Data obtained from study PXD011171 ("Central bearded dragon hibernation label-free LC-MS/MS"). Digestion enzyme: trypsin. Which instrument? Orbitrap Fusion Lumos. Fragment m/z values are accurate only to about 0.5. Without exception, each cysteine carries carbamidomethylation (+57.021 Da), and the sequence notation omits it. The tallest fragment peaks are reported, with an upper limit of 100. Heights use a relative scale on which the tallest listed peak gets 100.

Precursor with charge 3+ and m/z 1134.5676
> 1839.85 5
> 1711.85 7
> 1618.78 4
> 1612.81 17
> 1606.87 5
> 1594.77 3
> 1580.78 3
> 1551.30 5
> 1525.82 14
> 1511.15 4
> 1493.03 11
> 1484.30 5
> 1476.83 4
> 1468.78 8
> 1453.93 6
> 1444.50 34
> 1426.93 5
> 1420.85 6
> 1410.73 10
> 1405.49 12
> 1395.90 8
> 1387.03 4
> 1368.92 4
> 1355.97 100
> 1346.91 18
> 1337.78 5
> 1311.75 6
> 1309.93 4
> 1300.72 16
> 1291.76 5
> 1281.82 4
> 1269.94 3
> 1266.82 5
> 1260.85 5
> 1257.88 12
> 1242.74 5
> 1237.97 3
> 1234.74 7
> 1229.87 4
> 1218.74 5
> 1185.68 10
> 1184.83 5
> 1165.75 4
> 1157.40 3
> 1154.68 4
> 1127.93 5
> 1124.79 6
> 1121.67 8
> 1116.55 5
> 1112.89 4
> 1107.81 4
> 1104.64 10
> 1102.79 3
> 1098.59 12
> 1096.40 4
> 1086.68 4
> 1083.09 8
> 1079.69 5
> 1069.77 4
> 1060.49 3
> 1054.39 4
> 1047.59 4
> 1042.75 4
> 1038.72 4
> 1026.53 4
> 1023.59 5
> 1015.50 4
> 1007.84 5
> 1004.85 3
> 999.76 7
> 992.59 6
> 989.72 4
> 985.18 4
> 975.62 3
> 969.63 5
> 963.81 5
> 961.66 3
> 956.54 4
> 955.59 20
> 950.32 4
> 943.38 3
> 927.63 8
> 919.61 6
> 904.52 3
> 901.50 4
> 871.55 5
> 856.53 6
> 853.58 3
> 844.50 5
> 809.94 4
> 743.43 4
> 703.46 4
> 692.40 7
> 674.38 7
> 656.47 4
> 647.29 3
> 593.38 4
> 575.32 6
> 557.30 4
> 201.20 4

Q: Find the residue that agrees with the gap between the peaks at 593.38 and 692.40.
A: Peak-to-peak difference 99.02; matches valine (V), residue mass 99.07.

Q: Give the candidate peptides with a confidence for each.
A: {"GTSFEAVPVSGGSASVEKVSGPAPVGQSEWLEQK": "99%"}

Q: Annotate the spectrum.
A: y(27)++ = 1355.97 | y(27)-H2O++ = 1346.91 | y(15) = 1612.81 | y(11) = 1300.72 | y(14) = 1525.82 | y(25)++ = 1257.88 | y(28)++ = 1405.49 | y(23)++ or y(10)-H2O = 1185.68 | y(9) = 1104.64 | y(13) = 1468.78 | b(7)-H2O = 674.38 | y(16) = 1711.85 | b(7) = 692.40 | y(16)++ = 856.53 | y(7) = 919.61 | b(6)-H2O = 575.32 | y(8) = 1047.59 | y(5) = 703.46 | b(6) = 593.38 | y(7)-H2O = 901.50 | y(18)++ = 985.18 | b(10) = 975.62

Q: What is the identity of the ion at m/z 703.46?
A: The peak at m/z 703.46 belongs to y(5), i.e. the last 5 residues (WLEQK), charge 1+.

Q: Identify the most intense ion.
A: What appears at m/z 1355.97 is y(27)++, namely the last 27 residues (PVSGGSASVEKVSGPAPVGQSEWLEQK), charge 2+.

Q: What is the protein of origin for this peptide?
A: Electron transfer flavoprotein subunit alpha (ETFA, A0ABM5EZ01), residues 175 to 208.

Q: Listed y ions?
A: y5, y7, y8, y9, y11, y13, y14, y15, y16, y18, y25, y27 and y28.